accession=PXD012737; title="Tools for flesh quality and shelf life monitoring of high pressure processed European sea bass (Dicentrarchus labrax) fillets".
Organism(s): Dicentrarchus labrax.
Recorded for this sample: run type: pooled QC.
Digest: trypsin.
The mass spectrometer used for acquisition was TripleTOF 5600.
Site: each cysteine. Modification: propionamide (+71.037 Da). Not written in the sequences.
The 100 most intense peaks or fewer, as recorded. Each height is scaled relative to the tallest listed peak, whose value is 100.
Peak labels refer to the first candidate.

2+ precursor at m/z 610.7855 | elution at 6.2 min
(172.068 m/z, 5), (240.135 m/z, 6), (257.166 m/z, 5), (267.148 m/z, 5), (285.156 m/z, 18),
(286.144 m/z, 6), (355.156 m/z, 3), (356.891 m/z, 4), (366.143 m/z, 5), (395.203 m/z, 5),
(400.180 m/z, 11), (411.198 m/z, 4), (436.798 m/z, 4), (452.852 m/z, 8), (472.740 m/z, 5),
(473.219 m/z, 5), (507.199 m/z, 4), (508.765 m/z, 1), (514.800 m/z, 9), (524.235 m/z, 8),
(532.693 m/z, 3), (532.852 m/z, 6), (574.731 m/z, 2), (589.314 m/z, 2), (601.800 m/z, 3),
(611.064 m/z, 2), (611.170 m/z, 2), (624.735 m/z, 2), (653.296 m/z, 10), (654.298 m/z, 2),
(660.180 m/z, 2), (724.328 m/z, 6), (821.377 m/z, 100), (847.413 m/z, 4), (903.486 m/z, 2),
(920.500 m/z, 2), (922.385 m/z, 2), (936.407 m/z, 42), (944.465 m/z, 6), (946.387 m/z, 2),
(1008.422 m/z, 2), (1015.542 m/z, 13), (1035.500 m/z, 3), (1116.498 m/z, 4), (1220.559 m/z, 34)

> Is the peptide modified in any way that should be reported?
No, there is none to report.

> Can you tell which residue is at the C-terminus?
R, arginine.

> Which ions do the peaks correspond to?
ion	m/z
b3-H2O	267.148
b3	285.156
y3	395.203
b4	400.180
y7++	411.198
y5	653.296
y5 isotope	654.298
y6	724.328
y7	821.377
y8	936.407
precursor	1220.559

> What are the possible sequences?
NGLDPAEEYGR 0.90

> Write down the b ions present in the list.
b3 and b4.